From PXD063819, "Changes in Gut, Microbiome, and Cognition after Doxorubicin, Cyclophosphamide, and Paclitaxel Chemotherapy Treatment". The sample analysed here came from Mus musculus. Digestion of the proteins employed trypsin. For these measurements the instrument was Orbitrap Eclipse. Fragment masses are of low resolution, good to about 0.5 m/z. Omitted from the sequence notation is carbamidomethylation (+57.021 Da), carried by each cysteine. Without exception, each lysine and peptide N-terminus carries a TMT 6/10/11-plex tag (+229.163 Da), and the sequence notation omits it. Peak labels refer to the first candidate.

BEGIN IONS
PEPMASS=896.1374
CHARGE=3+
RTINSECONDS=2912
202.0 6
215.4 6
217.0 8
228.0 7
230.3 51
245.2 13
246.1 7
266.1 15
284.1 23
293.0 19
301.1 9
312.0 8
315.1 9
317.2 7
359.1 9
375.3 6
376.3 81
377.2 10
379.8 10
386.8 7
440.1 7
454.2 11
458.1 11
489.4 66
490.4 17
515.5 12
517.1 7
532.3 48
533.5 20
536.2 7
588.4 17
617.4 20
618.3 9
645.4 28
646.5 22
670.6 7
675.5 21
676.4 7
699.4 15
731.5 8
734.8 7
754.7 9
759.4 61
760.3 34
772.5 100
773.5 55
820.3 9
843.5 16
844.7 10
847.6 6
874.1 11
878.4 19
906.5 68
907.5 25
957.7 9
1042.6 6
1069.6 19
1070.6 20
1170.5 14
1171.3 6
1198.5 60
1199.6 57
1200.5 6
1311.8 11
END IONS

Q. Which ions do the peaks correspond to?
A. 376.3 -> y1 +K, 489.4 -> y2 +I, 245.2 -> y2^2, 588.4 -> y3 +V, 675.5 -> y4 +S, 772.5 -> y5 +P, 386.8 -> y5^2, 843.5 -> y6 +A, 957.7 -> y7 +N, 317.2 -> b1 +S, 532.3 -> b3 +TN, 645.4 -> b4 +I, 759.4 -> b5 +N, 906.5 -> b6 +F, 1198.5 -> b8 +YE, 1311.8 -> b9 +I, 617.4 -> a4, 731.5 -> a5, 1069.6 -> b7 or y8-NH3, 377.2 -> y1 M+1, 490.4 -> y2 M+1, 676.4 -> y4 M+1, 760.3 -> b5 M+1, 773.5 -> y5 M+1, 844.7 -> y6 M+1, 907.5 -> b6 M+1, 1199.6 -> b8 M+1

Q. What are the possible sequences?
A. STNINFYEISSDENAPSVIK
Assignment confidence: high, 99%
Other contenders: nothing close

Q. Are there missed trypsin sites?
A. No missed sites.

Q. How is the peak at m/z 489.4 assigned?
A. Assignment for m/z 489.4: y2, i.e. the last 2 residues (IK), charge 1+.

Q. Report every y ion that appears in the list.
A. y1, y2, y3, y4, y5, y6 and y7.

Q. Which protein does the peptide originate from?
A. Integrin alpha-2 (Itga2, Q62469), residues 940 to 959.